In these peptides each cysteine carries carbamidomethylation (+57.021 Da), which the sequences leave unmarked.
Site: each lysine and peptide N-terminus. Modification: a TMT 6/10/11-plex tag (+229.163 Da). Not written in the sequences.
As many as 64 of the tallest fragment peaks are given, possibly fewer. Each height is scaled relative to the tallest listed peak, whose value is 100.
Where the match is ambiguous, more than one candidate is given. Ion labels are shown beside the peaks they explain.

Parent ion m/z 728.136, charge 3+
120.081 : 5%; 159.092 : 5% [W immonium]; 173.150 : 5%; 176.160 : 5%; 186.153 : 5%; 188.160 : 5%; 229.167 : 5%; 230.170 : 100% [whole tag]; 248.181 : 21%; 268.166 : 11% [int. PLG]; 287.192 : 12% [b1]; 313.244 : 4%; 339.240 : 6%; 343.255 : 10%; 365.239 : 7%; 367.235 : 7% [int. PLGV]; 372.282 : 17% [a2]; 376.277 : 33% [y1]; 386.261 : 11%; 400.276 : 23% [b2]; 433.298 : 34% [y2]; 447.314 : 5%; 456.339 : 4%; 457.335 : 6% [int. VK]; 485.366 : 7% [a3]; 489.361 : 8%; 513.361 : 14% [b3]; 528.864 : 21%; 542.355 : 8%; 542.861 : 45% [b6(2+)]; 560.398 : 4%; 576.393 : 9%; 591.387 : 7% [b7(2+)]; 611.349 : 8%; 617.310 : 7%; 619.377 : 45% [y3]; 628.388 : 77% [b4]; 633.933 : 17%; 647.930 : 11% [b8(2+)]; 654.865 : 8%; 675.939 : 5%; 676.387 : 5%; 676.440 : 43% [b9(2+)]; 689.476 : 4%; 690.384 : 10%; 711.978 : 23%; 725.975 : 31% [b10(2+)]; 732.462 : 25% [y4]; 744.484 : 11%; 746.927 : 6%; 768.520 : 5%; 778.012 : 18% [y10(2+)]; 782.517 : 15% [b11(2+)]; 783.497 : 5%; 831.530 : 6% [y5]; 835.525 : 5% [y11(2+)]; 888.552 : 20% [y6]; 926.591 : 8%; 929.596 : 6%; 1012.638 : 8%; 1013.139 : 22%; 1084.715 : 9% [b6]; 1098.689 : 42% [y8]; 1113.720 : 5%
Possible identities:
1. GLIDVKPLGVIWGK (prob. 0.99)
PTMs: only the fixed ones | Elemental formula: C96[13C]12H179N20[15N]3O23 | Calculated monoisotopic mass: 2181.3858 Da | Bond coverage: 12 of 13 | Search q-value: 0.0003 | Order taken from the database: V5-K6

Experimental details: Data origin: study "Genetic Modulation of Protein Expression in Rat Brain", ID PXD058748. Source species: Rattus norvegicus. Sample details: material: whole brain. Digest: trypsin. Fragment spectra were generated by HCD and measured on Orbitrap Fusion.